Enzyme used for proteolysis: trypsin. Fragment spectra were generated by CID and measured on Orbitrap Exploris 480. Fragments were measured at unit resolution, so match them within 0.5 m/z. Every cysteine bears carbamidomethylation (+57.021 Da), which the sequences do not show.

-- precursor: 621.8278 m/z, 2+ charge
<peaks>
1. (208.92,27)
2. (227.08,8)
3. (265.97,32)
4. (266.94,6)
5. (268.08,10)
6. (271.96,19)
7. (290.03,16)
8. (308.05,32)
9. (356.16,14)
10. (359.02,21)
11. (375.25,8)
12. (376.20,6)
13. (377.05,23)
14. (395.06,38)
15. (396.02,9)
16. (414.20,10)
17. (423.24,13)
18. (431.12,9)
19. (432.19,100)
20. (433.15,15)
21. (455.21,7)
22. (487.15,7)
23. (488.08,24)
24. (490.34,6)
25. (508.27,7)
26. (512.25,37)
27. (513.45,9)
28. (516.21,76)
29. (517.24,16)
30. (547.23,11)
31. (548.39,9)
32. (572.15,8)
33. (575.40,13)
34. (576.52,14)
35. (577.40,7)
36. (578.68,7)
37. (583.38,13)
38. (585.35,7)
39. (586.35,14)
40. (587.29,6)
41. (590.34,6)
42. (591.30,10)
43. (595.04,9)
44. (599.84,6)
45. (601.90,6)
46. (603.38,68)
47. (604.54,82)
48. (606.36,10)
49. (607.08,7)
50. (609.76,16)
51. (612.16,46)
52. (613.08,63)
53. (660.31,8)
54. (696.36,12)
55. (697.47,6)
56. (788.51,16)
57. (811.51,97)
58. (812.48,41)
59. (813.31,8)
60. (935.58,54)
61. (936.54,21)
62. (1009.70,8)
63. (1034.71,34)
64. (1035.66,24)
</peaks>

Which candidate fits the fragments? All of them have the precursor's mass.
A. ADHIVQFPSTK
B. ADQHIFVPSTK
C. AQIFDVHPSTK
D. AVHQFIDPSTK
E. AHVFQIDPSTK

(E)
Matches (b and y ions) = 6 for A, 7 for B, 6 for C, 11 for D and 15 for E.

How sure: 99%
Explained peaks:
y4	432.19
b7	811.51
precursor-H2O++	613.08
y8	935.58
b7 iso1	812.48
y7++	395.06
y9	1034.71
b3	308.05
y9 iso1	1035.66
y8 iso1	936.54
y7	788.51
y4 iso1	433.15
y10++	586.35
b5	583.38
b6	696.36
y5	547.23
y6	660.31
b4	455.21
b6 iso1	697.47